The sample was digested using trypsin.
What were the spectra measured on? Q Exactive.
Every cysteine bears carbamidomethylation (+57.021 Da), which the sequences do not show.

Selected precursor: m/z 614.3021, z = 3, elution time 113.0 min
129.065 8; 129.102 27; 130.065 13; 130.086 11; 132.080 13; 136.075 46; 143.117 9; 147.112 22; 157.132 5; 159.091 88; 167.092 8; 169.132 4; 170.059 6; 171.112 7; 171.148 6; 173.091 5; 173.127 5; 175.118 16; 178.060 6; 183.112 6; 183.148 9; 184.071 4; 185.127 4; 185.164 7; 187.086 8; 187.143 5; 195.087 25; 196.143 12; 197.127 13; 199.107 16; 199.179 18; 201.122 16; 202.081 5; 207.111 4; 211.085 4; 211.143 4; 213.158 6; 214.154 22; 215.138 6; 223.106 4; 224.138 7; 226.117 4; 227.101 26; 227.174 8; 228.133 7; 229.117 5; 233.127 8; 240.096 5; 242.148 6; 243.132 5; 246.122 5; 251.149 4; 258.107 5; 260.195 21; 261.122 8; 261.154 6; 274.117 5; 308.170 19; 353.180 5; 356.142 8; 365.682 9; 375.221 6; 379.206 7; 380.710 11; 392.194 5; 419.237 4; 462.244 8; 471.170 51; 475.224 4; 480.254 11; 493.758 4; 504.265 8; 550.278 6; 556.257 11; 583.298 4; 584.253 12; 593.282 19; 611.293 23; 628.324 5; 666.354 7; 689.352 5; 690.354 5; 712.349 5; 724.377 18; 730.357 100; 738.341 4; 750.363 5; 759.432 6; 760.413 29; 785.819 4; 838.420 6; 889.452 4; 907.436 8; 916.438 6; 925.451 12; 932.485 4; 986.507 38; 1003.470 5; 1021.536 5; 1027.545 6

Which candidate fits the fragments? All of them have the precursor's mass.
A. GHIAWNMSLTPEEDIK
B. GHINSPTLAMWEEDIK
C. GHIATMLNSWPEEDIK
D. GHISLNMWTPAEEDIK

C, that is, GHIATMLNSWPEEDIK.

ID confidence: near certain
Assignments: 129.102 [y(1)-H2O+], 130.086 [y(1)-NH3+], 147.112 [y(1)+], 159.091 [immonium W], 167.092 [a(2)+], 195.087 [b(2)+], 260.195 [y(2)+], 308.170 [b(3)+], 356.142 [internal PEE], 365.682 [y(6)++], 375.221 [y(3)+], 379.206 [b(4)+], 462.244 [b(5)-H2O+], 471.170 [internal PEED], 480.254 [b(5)+], 504.265 [y(4)+], 583.298 [a(6)+], 584.253 [internal PEEDI], 593.282 [b(6)-H2O+], 611.293 [b(6)+], 712.349 [y(6)-H2O+], 724.377 [b(7)+], 730.357 [y(6)+], 838.420 [b(8)+], 907.436 [b(9)-H2O+], 916.438 [y(7)+], 925.451 [b(9)+], 1003.470 [y(8)+]